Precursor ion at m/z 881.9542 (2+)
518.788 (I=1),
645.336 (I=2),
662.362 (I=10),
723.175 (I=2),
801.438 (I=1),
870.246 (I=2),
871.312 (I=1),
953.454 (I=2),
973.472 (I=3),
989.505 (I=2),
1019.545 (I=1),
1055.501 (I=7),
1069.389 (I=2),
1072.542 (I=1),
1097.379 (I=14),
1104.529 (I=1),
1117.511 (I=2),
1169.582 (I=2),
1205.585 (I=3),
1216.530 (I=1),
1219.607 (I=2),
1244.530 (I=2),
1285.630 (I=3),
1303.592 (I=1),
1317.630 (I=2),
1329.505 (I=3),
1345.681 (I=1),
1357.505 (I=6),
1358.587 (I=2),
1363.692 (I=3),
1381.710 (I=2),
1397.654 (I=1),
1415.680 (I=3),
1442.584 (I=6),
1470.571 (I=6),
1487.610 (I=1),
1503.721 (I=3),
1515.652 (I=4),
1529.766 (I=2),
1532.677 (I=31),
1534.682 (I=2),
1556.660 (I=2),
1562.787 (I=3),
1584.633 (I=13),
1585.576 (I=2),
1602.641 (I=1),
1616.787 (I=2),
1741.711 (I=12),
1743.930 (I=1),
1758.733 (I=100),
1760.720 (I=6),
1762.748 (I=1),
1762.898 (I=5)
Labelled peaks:
- precursor+, 1762.898
- y12+, 1562.787
- b12+, 1503.721
- y9+, 1205.585
- b13+, 1616.787
- b11+, 1317.630
- y7+, 989.505
- y8+, 1104.529
ID: ISPFLTDEEREWLK
Conf.: 90%
Modifications: none
Share of listed intensity explained: 7%
Cleavages seen: 7 of 13
Source protein: Peptidase, M24 family (CD630_22610, Q185D0)
Location: 578-591
Observed mass: 1761.894 Da
Residues whose order the peaks leave open: I1-S2, P3-L5, E8-E11

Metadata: Source organism: Clostridioides difficile 630. The sample: strain: 630; method: 15N metabolic labelling; ZIC-HILIC fractionation; nanoLC FT-ICR MS/MS. The sample was digested using trypsin.